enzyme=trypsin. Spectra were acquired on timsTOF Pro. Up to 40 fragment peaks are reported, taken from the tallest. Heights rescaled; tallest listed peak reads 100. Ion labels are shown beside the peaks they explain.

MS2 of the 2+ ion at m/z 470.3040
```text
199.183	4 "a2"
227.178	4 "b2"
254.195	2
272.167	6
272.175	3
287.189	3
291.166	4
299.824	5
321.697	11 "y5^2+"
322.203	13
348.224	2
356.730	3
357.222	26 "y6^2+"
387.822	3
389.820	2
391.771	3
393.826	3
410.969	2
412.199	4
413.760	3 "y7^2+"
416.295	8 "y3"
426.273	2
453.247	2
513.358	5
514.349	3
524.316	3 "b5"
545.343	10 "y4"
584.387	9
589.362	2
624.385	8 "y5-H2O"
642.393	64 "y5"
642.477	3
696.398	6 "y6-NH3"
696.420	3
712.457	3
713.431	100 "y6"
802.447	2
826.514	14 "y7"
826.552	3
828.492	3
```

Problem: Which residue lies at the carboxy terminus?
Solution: Arginine, R.

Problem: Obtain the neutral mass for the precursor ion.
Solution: 938.593 Da [(m/z − 1.00728) × 2].

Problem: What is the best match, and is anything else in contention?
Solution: IIAPELKR 99%

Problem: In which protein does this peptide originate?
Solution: Glutathione synthetase (gshB, Q9ABS9), residues 257 to 264.

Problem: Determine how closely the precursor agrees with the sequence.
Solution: m/z (calc) = 470.3029; error = +2.3 ppm.

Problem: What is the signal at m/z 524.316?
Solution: The signal at m/z 524.316 corresponds to b5, namely the first 5 residues (IIAPE), charge 1+.